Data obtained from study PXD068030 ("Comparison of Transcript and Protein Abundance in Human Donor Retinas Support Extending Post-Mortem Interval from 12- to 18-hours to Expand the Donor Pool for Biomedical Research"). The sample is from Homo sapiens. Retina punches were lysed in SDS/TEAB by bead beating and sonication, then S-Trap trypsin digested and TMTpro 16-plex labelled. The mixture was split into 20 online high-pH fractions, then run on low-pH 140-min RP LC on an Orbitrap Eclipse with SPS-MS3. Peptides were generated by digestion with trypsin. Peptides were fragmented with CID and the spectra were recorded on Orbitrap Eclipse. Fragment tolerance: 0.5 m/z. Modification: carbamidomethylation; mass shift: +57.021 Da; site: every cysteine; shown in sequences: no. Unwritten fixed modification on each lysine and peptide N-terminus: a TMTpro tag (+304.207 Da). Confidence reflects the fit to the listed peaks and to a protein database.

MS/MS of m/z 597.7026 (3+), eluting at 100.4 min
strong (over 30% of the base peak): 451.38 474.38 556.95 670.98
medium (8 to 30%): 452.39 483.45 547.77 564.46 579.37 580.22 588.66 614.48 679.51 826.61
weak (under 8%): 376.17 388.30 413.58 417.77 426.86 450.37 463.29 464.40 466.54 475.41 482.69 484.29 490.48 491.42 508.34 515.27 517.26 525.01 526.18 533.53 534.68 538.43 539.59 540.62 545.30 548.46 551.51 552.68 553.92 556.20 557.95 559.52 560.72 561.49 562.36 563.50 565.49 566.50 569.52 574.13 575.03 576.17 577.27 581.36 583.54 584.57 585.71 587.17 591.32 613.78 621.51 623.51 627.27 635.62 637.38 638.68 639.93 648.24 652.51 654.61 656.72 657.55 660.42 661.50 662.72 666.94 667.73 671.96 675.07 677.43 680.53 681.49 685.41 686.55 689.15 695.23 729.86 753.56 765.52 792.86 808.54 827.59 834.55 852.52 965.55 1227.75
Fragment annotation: 451.38 y1; 564.46 y2; 679.51 y3; 826.61 y4; 551.51 b2; 652.51 b3; 765.52 b4; 852.52 b5; 483.45 b6++; 556.95 b7++; 1227.75 b8; 614.48 b8++; 808.54 y4-H2O; 474.38 b6-H2O++; 547.77 b7-H2O++; 565.49 y2 isotope; 680.53 y3 isotope; 827.59 y4 isotope
Likeliest peptide: FVTLSLFDIK
Assignment confidence: very strong
Modified residues: only the fixed ones
Monoisotopic mass: 1790.0839 Da
Mass error: +1.2 ppm
Intensity explained: 43%
Protein: Dedicator of cytokinesis protein 9 (DOCK9, Q9BZ29)
Residues: 398-407
Taxon: Homo sapiens
Precursor neutral mass: 1790.086 Da
Termini: one end was not made by the enzyme
Residues whose order the peaks leave open: F1-V2